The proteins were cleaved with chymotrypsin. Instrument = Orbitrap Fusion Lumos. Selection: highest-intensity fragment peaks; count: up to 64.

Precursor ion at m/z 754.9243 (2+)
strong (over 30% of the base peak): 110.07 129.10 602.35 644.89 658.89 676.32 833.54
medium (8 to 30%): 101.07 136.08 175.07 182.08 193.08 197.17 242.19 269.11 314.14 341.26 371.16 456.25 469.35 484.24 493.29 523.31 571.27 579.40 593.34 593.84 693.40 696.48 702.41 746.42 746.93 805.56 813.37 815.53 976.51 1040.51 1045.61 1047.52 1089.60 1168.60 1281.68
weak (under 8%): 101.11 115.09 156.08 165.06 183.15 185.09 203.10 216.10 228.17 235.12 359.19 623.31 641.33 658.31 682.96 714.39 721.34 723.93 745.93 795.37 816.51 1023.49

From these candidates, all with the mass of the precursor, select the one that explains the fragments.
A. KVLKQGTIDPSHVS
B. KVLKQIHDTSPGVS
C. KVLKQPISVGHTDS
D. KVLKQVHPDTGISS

Candidate D. Series b and y, matched ions: 8 for A, 9 for B, 9 for C and 16 for D.

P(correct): 99%
What each peak is: 101.07 is Imm-Q, 101.11 is a1, 110.07 is Imm-H, 175.07 is y2-H2O, 193.08 is y2, 228.17 is b2, 235.12 is int(HP), 242.19 is int(LK), 314.14 is int(PDT), 341.26 is b3, 359.19 is int(TGIS), 371.16 is int(PDTG), 469.35 is b4, 484.24 is int(PDTGI), 493.29 is int(KQVH), 523.31 is b9++, 571.27 is int(PDTGIS), 579.40 is b5-H2O, 593.34 is b11-H2O++, 593.84 is b11-NH3++, 602.35 is b11++, 658.31 is y7-H2O, 658.89 is b12++, 676.32 is y7, 693.40 is b13-H2O++, 696.48 is b6, 702.41 is b13++, 745.93 is parent-H2O++, 746.42 is parent-NH3++, 746.93 is parent-NH3++ iso1, 795.37 is y8-H2O, 813.37 is y8, 815.53 is b7-H2O, 816.51 is b7-NH3, 833.54 is b7, 1023.49 is y10-NH3, 1040.51 is y10, 1045.61 is b9, 1168.60 is y11, 1281.68 is y12